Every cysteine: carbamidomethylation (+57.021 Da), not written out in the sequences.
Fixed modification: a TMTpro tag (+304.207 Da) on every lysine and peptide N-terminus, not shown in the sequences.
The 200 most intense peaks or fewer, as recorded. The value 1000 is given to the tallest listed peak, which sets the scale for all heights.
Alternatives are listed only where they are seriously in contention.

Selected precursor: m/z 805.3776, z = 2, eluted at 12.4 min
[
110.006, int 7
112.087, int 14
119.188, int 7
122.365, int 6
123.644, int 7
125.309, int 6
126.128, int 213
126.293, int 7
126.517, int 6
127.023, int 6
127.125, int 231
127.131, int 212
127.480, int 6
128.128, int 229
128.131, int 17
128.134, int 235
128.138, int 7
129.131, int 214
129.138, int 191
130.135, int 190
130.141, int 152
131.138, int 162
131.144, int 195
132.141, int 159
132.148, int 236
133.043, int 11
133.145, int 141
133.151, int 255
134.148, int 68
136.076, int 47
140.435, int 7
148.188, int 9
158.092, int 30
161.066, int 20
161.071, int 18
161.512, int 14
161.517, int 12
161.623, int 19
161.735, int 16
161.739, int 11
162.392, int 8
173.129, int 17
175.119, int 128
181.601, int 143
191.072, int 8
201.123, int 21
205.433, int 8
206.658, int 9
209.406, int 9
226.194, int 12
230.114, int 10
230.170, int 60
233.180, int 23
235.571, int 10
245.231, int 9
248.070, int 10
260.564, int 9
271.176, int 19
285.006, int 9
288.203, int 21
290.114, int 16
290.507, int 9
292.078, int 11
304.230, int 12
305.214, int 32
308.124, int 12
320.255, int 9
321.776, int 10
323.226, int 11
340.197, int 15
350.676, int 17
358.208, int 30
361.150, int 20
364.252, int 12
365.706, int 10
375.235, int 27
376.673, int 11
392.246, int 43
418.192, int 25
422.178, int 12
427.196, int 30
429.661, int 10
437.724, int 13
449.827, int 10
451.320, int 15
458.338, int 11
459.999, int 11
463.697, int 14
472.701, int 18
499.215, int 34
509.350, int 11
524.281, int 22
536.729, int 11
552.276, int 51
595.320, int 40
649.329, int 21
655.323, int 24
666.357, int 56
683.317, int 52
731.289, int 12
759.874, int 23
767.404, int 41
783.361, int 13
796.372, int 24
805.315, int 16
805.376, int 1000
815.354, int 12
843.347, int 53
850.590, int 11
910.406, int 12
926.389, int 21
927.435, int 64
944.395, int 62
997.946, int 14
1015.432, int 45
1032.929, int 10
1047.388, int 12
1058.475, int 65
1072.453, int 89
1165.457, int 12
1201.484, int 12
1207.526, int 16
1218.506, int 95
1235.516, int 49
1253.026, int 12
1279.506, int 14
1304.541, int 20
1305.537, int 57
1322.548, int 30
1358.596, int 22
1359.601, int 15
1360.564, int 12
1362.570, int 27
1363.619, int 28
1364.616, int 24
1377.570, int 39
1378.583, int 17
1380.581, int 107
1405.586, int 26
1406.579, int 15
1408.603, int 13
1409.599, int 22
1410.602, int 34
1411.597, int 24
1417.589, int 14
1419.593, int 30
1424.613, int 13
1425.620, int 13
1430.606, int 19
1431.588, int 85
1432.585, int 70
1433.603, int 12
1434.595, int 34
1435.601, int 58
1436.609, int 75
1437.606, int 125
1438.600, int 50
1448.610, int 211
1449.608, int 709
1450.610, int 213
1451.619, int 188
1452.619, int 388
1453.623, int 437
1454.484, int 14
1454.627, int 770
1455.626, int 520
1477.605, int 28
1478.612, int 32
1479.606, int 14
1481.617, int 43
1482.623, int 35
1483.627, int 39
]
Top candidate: SCMCTAGYSLR
Estimated probability: 99%
Modified residues: only the fixed ones
Calculated monoisotopic mass: 1608.7383 Da
Matched intensity: 49%
Bonds covered: 10 of 10
Source protein: Prolow-density lipoprotein receptor-related protein 1 (Lrp1, Q91ZX7)
Protein positions: 1871-1881
Taxon: Mus musculus
Explained peaks: prec++ at 805.376; reporter ion at 133.151; reporter ion at 132.148; reporter ion at 128.134; reporter ion at 127.125; reporter ion at 128.128; reporter ion at 129.131; reporter ion at 126.128; reporter ion at 127.131; reporter ion at 131.144; reporter ion at 129.138; reporter ion at 130.135; reporter ion at 131.138; reporter ion at 132.141; reporter ion at 130.141; reporter ion at 133.145; y1 at 175.119; y10 at 1218.506; b7 at 1072.453; reporter ion at 134.148; y9 at 1058.475; y8 at 927.435; b5 at 944.395; y6 at 666.357; b4 at 843.347; b3 at 683.317; b2 at 552.276; b8 at 1235.516; imm. Y at 136.076; b6 at 1015.432; b1 at 392.246; y7 at 767.404; y5 at 595.320; cleaved tag at 305.214; y1-NH3 at 158.092; b9 at 1322.548; y3-NH3 at 358.208; y3 at 375.235; a3 at 655.323; prec-H2O++ at 796.372; a2 at 524.281; b5-H2O at 926.389; y2 at 288.203; y6-NH3 at 649.329; b9-H2O at 1304.541; y2-NH3 at 271.176; reporter ion at 128.131; internal-GYS-H2O at 290.114; a8 at 1207.526; imm. R-NH3 at 112.087; y8-NH3 at 910.406; a1 at 364.252; y10-NH3 at 1201.484; a4 at 815.354; internal-GYS at 308.124; imm. C(cam) at 133.043; internal-TAG at 230.114; reporter ion at 128.138

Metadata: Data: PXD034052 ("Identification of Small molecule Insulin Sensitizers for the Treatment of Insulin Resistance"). The sample analysed here came from Mus musculus. Sample conditions: multiplex: pooled TMTpro-16plex channels of mixed experimental conditions. Proteolysis: trypsin. Instrument = Orbitrap Eclipse; fragmentation = HCD.